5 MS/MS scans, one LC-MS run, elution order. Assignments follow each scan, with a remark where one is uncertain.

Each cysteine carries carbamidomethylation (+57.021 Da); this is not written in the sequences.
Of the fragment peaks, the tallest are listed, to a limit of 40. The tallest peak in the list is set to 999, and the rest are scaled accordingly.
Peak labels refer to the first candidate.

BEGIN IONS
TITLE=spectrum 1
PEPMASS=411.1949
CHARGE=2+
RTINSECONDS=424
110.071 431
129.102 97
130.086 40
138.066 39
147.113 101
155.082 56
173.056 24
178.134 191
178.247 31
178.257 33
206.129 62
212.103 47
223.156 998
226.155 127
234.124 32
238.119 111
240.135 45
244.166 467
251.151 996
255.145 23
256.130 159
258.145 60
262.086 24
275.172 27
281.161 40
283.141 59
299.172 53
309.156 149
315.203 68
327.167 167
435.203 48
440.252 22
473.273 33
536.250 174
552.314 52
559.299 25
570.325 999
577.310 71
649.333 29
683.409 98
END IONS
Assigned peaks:
- y(1) +K, 147.113
- y(2) +Q, 275.172
- y(3) +C, 435.203
- y(4) +T, 536.250
- y(5) +I, 649.333
- b(2) +N(+0.98)G, 173.056
- y(1)-H2O, 129.102
- y(1)-NH3, 130.086
- a(3), 258.145
Call: N(+0.98)GITCQK (confidence 90%)
Intensity explained: 10%; Residues the ladder does not order: N1-G2

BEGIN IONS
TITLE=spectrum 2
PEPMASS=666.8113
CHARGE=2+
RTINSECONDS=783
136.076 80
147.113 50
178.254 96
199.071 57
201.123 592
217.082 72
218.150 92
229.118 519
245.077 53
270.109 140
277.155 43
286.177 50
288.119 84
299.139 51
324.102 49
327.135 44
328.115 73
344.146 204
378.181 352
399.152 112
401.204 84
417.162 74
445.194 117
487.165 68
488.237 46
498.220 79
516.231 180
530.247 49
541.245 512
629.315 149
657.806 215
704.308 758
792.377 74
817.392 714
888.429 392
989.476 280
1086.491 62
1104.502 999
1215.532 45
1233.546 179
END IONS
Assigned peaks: none
Call: no confident match

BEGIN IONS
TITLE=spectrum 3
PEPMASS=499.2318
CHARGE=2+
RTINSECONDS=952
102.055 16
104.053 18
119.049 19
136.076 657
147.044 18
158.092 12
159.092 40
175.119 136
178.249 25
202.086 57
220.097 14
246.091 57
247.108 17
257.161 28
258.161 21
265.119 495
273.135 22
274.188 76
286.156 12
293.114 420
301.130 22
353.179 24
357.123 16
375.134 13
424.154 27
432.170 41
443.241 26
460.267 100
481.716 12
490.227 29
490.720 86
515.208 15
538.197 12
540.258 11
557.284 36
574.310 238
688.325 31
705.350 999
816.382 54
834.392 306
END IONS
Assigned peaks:
- y(1) +R, 175.119
- y(2) +V, 274.188
- y(3) +W, 460.267
- y(4) +N, 574.310
- y(5) +M, 705.350
- y(5)(2+), 353.179
- y(6) +E, 834.392
- b(2) +YE, 293.114
- b(3) +M, 424.154
- b(4) +N, 538.197
- y(1)-NH3, 158.092
- y(2)-NH3, 257.161
- y(3)-NH3, 443.241
- y(4)-NH3, 557.284
- y(5)-NH3, 688.325
- y(6)-H2O, 816.382
- a(2), 265.119
- precursor-H2O(2+), 490.227
- precursor-NH3(2+), 490.720
- int(MN), 246.091
- int(WV-CO), 258.161
- int(NW-CO), 273.135
- int(WV), 286.156
- int(NW), 301.130
- int(EMN-H2O), 357.123
- int(EMN), 375.134
- int(MNW), 432.170
- Imm-E, 102.055
- Imm-M, 104.053
- Imm-Y, 136.076
- Imm-W, 159.092
Call: YEMNWVR (confidence 99%)
Intensity explained: 96%; Specificity: one end was not made by the enzyme; Residues the ladder does not order: none

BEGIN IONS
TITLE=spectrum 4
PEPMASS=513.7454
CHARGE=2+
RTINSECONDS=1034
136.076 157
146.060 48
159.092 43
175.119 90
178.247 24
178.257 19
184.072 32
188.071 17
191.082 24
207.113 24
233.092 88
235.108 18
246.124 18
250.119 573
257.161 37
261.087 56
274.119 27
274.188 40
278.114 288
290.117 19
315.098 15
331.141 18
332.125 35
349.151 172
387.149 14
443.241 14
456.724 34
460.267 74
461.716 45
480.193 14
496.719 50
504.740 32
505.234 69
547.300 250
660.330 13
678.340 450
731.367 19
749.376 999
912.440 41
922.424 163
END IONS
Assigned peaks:
- y(1) +R, 175.119
- y(2) +V, 274.188
- y(3) +W, 460.267
- y(2)-NH3, 257.161
- y(3)-NH3, 443.241
- y(7)-NH3, 922.424
- y(7)-NH3(2+), 461.716
- b(2)-H2O, 233.092
- precursor-H2O(2+), 504.740
- precursor-NH3(2+), 505.234
- int(YAMN), 480.193
- Imm-Y, 136.076
- Imm-W, 159.092
Call: SYAMNWVR (confidence 40%) or anything else (confidence 60%)

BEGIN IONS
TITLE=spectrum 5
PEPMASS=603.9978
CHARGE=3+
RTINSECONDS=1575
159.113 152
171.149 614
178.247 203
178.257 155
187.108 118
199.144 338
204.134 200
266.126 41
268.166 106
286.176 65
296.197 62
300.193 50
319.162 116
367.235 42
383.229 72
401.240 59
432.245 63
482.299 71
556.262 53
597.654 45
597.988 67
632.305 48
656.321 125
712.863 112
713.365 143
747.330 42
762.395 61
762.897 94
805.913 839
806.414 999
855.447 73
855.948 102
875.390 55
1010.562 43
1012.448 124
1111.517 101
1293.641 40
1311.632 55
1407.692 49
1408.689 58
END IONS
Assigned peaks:
- y(2) +GK, 204.134
- y(12)(2+), 713.365
- y(13)(2+) +V, 762.897
- y(14)(2+) +S, 806.414
- y(15)(2+) +V, 855.948
- b(2) +VV, 199.144
- b(3) +S, 286.176
- y(2)-NH3, 187.108
- y(12)-H2O, 1407.692
- y(12)-NH3, 1408.689
- b(3)-H2O, 268.166
- b(4)-H2O, 367.235
- a(2), 171.149
- precursor-H2O(3+), 597.988
Call: VVSVLTVVHQDW(+15.99)LNGK (confidence 35%) or anything else (confidence 65%)

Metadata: The analysed material came from Homo sapiens. Conditions of this sample: material: blood plasma IgG; clinical group: healthy control. Digestion enzyme: trypsin. Mass spectrometer Orbitrap Fusion Lumos, fragmentation HCD.